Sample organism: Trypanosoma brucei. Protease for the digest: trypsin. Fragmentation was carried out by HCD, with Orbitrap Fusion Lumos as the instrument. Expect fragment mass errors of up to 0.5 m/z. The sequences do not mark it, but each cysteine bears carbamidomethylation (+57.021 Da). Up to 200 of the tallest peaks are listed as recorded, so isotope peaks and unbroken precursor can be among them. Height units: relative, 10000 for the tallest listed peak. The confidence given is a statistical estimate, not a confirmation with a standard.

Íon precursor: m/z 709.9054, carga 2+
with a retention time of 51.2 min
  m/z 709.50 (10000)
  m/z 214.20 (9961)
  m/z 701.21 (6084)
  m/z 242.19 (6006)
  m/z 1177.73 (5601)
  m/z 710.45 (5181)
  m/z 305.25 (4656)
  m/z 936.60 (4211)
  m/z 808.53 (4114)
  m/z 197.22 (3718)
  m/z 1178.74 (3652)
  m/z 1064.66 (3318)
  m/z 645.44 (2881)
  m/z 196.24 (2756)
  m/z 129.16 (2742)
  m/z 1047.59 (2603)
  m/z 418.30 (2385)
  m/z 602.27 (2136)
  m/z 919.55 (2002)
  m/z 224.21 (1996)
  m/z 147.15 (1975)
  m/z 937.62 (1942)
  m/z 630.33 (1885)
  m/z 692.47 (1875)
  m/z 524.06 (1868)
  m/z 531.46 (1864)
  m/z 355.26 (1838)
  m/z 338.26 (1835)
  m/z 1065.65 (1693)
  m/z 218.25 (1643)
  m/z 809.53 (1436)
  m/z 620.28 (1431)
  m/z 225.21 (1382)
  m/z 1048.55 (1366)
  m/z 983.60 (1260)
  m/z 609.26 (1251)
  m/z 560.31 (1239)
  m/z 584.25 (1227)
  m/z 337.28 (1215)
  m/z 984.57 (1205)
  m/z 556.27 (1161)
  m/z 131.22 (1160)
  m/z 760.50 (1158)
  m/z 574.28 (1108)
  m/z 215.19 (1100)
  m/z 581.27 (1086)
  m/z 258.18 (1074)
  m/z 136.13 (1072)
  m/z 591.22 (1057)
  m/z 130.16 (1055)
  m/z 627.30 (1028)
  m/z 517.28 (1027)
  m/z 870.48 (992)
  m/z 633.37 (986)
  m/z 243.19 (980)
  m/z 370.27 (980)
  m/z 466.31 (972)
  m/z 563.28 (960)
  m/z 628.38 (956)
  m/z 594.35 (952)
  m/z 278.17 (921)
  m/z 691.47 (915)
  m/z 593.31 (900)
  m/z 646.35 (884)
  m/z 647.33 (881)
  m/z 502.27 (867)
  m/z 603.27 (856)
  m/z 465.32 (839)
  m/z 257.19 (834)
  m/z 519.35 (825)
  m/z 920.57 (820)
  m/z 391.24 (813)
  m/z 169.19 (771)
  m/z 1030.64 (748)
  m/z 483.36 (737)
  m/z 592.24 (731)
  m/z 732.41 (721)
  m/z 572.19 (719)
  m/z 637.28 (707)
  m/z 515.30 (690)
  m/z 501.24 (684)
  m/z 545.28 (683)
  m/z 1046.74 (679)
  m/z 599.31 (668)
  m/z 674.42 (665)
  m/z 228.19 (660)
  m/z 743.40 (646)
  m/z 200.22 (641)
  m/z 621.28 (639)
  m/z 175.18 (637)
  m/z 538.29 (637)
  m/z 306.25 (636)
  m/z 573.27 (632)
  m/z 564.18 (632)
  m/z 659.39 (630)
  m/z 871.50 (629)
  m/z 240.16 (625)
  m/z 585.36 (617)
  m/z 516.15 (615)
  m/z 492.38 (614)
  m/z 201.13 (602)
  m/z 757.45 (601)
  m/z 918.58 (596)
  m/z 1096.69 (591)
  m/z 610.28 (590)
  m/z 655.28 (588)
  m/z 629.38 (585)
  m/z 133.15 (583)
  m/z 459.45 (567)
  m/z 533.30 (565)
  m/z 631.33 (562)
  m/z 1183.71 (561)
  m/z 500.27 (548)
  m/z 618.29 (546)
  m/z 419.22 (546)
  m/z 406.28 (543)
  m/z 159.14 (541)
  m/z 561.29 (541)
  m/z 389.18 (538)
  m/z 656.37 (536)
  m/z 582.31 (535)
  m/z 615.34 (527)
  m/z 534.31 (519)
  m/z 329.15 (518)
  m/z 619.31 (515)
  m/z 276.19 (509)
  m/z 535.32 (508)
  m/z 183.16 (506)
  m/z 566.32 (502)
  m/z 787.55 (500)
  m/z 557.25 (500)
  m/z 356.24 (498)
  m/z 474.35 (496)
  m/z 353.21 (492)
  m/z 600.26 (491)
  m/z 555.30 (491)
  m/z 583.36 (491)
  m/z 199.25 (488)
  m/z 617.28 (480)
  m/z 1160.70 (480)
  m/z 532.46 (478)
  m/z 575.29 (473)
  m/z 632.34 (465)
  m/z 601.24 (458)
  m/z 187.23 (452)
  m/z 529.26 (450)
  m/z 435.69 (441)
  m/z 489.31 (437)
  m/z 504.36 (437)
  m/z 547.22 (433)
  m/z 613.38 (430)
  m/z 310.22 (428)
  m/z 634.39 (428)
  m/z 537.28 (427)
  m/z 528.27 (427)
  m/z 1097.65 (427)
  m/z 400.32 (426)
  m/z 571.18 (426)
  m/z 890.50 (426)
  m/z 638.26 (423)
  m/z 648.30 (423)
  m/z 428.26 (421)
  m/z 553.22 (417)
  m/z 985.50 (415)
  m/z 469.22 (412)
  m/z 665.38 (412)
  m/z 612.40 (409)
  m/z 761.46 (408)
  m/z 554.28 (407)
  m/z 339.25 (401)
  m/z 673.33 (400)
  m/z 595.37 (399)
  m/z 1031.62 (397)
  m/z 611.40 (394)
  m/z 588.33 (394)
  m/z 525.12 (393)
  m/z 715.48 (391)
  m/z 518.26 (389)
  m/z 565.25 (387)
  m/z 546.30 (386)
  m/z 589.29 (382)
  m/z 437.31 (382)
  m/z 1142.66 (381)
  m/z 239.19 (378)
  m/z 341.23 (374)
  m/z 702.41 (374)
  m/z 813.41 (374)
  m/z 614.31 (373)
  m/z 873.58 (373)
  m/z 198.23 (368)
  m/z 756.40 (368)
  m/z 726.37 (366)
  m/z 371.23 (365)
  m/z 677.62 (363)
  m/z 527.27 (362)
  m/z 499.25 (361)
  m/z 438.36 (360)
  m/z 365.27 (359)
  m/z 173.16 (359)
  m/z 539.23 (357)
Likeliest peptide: QILQQYNLLSAK, high, 99%
Mods: none
Mass error: +2.3 ppm
Bond coverage: 10 of 11
Protein: GTP binding protein, putative (28H13.470, Q586V0)
Residues: 193-204
Protein's organism: Trypanosoma brucei
Stretches of unproven order: Q1-I2
Fragment assignments: 129.16 y1-H2O, 136.13 imm(Y), 147.15 y1, 200.22 y2-H2O, 214.20 a2, 218.25 y2, 224.21 b2-H2O, 242.19 b2, 305.25 y3, 337.28 b3-H2O, 338.26 b3-NH3, 355.26 b3, 356.24 b3 isotope, 400.32 y4-H2O, 418.30 y4, 419.22 y4 isotope, 465.32 b4-H2O, 466.31 b4-NH3, 483.36 b4, 531.46 y5, 532.46 y5 isotope, 593.31 b5-H2O, 594.35 b5-NH3, 595.37 b5-NH3 isotope, 645.44 y6, 646.35 y6 isotope, 701.21 precursor-H2O++, 757.45 b6-NH3, 808.53 y7, 809.53 y7 isotope, 870.48 b7-H2O, 918.58 y8-H2O, 919.55 y8-NH3, 920.57 y8-NH3 isotope, 936.60 y8, 937.62 y8 isotope, 983.60 b8-H2O, 1047.59 y9-NH3, 1048.55 y9-NH3 isotope, 1064.66 y9, 1065.65 y9 isotope, 1096.69 b9-H2O, 1160.70 y10-NH3, 1177.73 y10, 1178.74 y10 isotope, 1183.71 b10-H2O